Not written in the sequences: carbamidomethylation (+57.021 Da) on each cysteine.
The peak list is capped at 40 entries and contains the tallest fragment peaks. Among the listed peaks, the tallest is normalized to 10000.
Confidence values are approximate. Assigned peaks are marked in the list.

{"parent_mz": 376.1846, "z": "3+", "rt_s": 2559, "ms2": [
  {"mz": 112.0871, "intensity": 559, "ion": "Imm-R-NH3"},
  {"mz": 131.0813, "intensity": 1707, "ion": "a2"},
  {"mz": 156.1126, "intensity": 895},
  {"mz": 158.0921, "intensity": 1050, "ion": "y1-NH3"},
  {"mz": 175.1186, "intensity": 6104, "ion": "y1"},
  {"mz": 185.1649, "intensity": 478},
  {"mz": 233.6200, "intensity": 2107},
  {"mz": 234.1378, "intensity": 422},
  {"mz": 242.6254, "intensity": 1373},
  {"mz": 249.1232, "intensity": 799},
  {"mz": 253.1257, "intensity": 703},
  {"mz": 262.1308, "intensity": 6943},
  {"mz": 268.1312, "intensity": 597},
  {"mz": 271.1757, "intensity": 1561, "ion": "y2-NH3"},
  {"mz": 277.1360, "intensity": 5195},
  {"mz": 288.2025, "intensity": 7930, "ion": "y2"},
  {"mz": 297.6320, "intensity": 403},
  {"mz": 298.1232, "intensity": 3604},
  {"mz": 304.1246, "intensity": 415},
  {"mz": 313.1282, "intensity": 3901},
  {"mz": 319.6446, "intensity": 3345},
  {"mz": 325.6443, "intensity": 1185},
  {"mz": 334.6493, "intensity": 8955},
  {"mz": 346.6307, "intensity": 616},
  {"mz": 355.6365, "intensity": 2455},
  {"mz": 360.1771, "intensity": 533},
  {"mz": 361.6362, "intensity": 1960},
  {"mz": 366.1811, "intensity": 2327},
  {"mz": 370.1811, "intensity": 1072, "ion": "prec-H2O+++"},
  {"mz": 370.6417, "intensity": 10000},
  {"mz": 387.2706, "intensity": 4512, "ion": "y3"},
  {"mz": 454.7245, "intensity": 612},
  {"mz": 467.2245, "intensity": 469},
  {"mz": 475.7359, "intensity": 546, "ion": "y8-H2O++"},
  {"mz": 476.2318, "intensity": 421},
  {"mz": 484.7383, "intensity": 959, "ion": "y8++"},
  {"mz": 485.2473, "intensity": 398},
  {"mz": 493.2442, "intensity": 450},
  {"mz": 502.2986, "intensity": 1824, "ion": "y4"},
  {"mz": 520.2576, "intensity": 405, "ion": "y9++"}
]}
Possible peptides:
1) SASILDDVLR with a calcium ion in place of two protons (+37.947 Da); the site is not settled (prob. 0.90)
From protein: Fibrinogen gamma chain (fgg, A0A1S3RF10); Taxon: Salmo salar

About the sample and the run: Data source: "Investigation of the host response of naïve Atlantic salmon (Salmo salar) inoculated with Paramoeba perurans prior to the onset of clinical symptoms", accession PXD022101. Derived from Salmo salar. Sample details: material: blood serum. Digestion was done with trypsin. Instrument = Q Exactive; fragmentation = HCD.